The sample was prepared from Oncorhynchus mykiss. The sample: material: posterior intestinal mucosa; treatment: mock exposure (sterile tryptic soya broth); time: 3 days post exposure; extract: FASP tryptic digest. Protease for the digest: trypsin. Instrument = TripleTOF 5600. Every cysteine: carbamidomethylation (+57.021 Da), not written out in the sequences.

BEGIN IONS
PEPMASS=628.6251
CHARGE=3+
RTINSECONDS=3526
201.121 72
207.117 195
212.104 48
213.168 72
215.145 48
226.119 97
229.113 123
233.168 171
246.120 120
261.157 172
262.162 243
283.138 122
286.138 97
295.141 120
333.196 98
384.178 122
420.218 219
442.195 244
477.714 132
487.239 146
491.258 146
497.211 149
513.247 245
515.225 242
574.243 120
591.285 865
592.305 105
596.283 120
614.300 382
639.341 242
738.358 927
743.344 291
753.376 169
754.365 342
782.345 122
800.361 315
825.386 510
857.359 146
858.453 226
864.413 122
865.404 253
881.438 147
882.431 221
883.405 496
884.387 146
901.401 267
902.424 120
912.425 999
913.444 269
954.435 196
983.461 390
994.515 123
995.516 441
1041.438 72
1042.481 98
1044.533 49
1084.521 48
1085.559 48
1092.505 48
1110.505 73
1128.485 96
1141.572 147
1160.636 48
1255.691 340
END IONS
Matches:
1. TPQGMVEGTASSFGNSWK (prob. 0.99)
PTMs: none
Theoretical neutral mass: 1882.8520 Da
Precursor error: +0.8 ppm
Matched intensity: 55%
Bonds covered: 11 of 17
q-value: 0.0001
Measured neutral mass: 1882.853 Da
Fragment ions:
333.196: y2
420.218: y3
591.285: y5
738.358: y6
825.386: y7
912.425: y8
983.461: y9
1084.521: y10
515.225: b5
614.300: b6
743.344: b7
800.361: b8
901.401: b9
497.211: b5-H2O
596.283: b6-H2O
782.345: b8-H2O
883.405: b9-H2O
884.387: b9-NH3
954.435: b10-H2O
1128.485: b12-H2O
226.119: PQ internal
283.138: PQG internal
286.138: VEG internal
513.247: PQGMV internal